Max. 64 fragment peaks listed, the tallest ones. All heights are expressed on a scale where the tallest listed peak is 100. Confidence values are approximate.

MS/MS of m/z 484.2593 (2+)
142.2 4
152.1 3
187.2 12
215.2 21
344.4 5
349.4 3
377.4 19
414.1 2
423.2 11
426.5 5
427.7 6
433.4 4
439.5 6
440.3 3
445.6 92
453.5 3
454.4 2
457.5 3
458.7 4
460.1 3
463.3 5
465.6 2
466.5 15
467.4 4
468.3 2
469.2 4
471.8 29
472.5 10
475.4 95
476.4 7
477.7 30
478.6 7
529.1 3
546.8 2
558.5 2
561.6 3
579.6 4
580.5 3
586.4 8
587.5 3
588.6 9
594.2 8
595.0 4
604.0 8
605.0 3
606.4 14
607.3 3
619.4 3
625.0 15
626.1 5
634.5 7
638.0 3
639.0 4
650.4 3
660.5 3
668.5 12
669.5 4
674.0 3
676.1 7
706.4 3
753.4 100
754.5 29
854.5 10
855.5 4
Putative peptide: LTFEQTTK
Assignment confidence: 0.99
Competing matches: none
Modified residues: none; Error: +1.9 ppm; Order not fixed by the main ion series: E4-Q5, T6-K8
Assigned peaks:
m/z 349.4: y3
m/z 606.4: y5
m/z 753.4: y6
m/z 377.4: y6^2
m/z 854.5: y7
m/z 215.2: b2
m/z 619.4: b5
m/z 187.2: a2
m/z 463.3: a4
m/z 475.4: prec-18^2
m/z 607.3: y5+i
m/z 754.5: y6+i
m/z 855.5: y7+i

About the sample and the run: The analysed material came from Magallana gigas. Sample conditions: material: gill mitochondria; extract: phosphoprotein-enriched mitochondrial proteins. Peptides were produced with trypsin as the protease. Fragment m/z values are accurate only to about 0.5.